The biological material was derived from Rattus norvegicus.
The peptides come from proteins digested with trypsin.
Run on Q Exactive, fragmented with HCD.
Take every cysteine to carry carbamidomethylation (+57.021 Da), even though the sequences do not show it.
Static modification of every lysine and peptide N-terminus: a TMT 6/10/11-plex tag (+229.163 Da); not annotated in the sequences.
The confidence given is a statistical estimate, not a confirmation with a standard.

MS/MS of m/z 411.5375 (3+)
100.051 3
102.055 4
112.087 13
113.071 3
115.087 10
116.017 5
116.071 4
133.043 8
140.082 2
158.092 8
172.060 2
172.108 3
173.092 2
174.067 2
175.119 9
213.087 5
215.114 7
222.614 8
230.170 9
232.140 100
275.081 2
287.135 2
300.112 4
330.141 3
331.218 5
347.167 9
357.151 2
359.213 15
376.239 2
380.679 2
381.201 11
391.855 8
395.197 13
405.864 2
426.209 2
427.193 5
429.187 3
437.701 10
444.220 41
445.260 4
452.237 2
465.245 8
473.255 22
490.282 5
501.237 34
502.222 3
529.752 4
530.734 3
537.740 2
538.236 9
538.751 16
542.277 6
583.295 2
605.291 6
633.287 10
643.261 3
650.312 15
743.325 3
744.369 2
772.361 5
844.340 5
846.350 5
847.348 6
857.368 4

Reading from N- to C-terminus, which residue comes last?
Arginine, symbol R.

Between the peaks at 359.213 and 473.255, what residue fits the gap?
Peak-to-peak difference 114.042; matches asparagine (N), residue mass 114.043.

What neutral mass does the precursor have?
Multiplying (m/z − 1.00728) by 3 gives a neutral mass of 1231.591 Da.

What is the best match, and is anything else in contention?
  ENCRPDGR (prob. 99%)

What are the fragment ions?
imm E (102.055), imm R-NH3 (112.087), imm C(cam) (133.043), y1-NH3 (158.092), y1 (175.119), internal PD (213.087), y2-NH3 (215.114), y4²⁺ (222.614), tag ion (230.170), y2 (232.140), internal NC (275.081), y3-NH3 (330.141), a1 (331.218), y3 (347.167), b1 (359.213), y6²⁺ (380.679), b4²⁺ (395.197), precursor-NH3³⁺ (405.864), y4-H2O (426.209), y4-NH3 (427.193), y7-NH3²⁺ (429.187), y7²⁺ (437.701), y4 (444.220), a2 (445.260), b2 (473.255), b6²⁺ (501.237), b7²⁺ (529.752), y5-NH3 (583.295), a3 (605.291), b3 (633.287), y6-NH3 (743.325), b4-NH3 (772.361), y7-NH3 (857.368)

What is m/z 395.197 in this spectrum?
m/z 395.197 represents b4²⁺, namely the first 4 residues (ENCR), charge 2+.

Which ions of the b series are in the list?
b1, b2, b3, b4, b6 and b7.

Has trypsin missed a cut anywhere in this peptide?
Missed sites: 0.